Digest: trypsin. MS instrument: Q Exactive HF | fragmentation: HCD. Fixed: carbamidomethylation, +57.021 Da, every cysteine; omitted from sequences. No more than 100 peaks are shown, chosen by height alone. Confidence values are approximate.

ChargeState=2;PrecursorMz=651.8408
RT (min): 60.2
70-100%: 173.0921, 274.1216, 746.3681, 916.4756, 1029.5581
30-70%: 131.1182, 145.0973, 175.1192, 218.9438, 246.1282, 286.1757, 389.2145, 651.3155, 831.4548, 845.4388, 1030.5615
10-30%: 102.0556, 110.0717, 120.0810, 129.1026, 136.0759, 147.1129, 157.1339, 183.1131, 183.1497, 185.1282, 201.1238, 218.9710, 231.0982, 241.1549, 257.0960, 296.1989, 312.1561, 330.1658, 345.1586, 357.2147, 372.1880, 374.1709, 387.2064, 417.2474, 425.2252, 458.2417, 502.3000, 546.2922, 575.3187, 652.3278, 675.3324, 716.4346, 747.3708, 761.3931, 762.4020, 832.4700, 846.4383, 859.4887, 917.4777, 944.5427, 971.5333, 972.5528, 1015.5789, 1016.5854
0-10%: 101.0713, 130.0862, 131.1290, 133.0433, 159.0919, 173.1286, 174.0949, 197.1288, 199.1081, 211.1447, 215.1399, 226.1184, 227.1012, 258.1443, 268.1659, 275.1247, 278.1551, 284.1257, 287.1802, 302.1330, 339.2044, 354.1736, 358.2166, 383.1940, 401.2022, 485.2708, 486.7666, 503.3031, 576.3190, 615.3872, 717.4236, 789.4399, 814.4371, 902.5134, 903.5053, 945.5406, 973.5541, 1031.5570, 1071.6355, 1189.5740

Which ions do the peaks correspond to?
175.1192 y1
417.2474 y3
546.2922 y4
675.3324 y5
746.3681 y6
845.4388 y7
916.4756 y8
1029.5581 y9
274.1216 b2
387.2064 b3
458.2417 b4
246.1282 a2
345.1586 int CLA
102.0556 imm E
133.0433 imm C(cam)
275.1247 b2 iso1
747.3708 y6 iso1
846.4383 y7 iso1
917.4777 y8 iso1
1030.5615 y9 iso1
1031.5570 y9 iso2

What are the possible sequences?
LCLAVAEELER
Chance of being right: 0.99